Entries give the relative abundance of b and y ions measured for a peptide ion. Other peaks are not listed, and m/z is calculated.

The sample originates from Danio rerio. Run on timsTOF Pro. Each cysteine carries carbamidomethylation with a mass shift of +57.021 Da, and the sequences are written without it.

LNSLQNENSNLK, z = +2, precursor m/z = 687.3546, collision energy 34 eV
228.134 67 b2
315.166 89 b3
374.240 70 y3
461.272 38 y4
556.309 47 b5
575.315 16 y5
670.352 30 b6
704.357 100 y6
799.394 31 b7
818.400 44 y7
946.459 17 y8
1000.469 34 b9
1059.543 72 y9
1146.575 45 y10
1260.618 34 y11

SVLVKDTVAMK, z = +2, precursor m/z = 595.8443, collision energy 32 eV
187.108 56 b2
278.153 45 y2
300.192 14 b3
349.190 28 y3
399.260 42 b4
448.259 23 y4
549.307 24 y5
642.382 49 b6
664.333 67 y6
743.430 51 b7
792.428 43 y7
891.497 100 y8
913.535 40 b9
1004.581 59 y9

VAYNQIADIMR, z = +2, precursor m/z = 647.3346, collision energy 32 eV
306.159 36 y2
334.176 47 b3
419.243 48 y3
448.219 65 b4
534.270 74 y4
576.278 44 b5
605.308 100 y5
689.362 17 b6
718.392 69 y6
760.399 39 b7
846.450 48 y7
875.426 37 b8
960.493 30 y8
988.510 8 b9
1123.556 40 y9

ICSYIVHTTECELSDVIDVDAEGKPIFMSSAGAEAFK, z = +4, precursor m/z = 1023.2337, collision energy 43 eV
437.218 59 b7²⁺
494.261 38 y4
602.787 49 b10²⁺
622.320 46 y6
637.301 42 b5
693.357 29 y7
736.370 43 b6
742.384 9 y14²⁺
747.324 99 b12²⁺
780.389 26 y8
803.866 56 b13²⁺
867.421 42 y9
870.935 9 y17²⁺
904.895 28 b15²⁺
928.448 100 y18²⁺
954.429 27 b16²⁺
977.983 10 y19²⁺
998.461 89 y10
1035.496 58 y20²⁺
1068.485 52 b18²⁺
1092.038 10 y21²⁺
1118.019 13 b19²⁺
1141.572 12 y22²⁺
1145.530 30 y11
1199.086 43 y23²⁺
1242.602 58 y24²⁺
1275.572 34 b22²⁺
1299.144 27 y25²⁺
1355.666 19 y13

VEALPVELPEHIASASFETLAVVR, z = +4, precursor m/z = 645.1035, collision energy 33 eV
229.118 51 b2
274.187 34 y2
300.155 48 b3
373.256 19 y3
413.239 9 b4
444.293 94 y4
467.771 31 y8²⁺
510.292 26 b5
511.287 13 y9²⁺
557.377 86 y5
590.322 7 y11²⁺
607.824 24 b11²⁺
609.361 27 b6
658.425 69 y6
664.366 33 b12²⁺
738.403 6 b7
750.912 17 y14²⁺
787.467 100 y7
815.433 23 y15²⁺
863.960 26 y16²⁺
920.502 24 y17²⁺
934.536 34 y8
985.023 21 y18²⁺
1011.015 36 b19²⁺
1021.568 15 y9
1034.557 19 y19²⁺
1092.605 14 y10
1175.144 6 y22²⁺
1179.637 8 y11
1214.642 8 b11
1250.674 21 y12

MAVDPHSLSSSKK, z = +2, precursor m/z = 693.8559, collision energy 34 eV
203.085 24 b2
275.208 13 y2
302.153 38 b3
362.240 11 y3
417.180 100 b4
449.272 21 y4
514.233 17 b5
536.304 41 y5
649.388 13 y6
651.292 19 b6
736.420 41 y7
738.324 17 b7
851.408 9 b8
873.479 10 y8
938.440 9 b9
970.532 16 y9
1085.559 31 y10
1112.504 10 b11
1184.627 10 y11

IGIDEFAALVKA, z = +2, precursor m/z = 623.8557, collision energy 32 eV
218.150 80 y2
284.197 36 b3
317.218 72 y3
399.224 36 b4
430.302 47 y4
501.340 45 y5
528.266 17 b5
572.377 63 y6
675.335 67 b6
719.445 75 y7
746.372 56 b7
817.409 60 b8
848.488 35 y8
930.493 12 b9
963.515 100 y9
1029.562 12 b10
1076.599 12 y10
1133.620 48 y11

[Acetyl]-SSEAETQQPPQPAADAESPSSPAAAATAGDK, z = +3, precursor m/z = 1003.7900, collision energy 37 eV
319.161 18 y3
346.124 18 b3
390.198 47 y4
417.162 37 b4
436.727 43 y10²⁺
491.246 21 y5
546.204 41 b5
562.283 28 y6
572.286 27 y13²⁺
615.802 44 y14²⁺
633.320 37 y7
647.252 50 b6
704.357 17 y8
773.355 8 y17²⁺
775.310 20 b7
808.874 17 y18²⁺
872.447 13 y10
892.919 27 y20²⁺
903.369 66 b8
1000.422 10 b9
1005.474 38 y22²⁺
1054.000 100 y23²⁺
1118.030 49 y24²⁺
1143.564 11 y13
1182.059 8 y25²⁺
1225.533 35 b11
1230.596 15 y14
1232.583 15 y26²⁺

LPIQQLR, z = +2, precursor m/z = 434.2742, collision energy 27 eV
211.144 28 b2
324.228 31 b3
416.262 45 y3
452.287 12 b4
544.320 80 y4
580.345 25 b5
657.404 100 y5
754.457 30 y6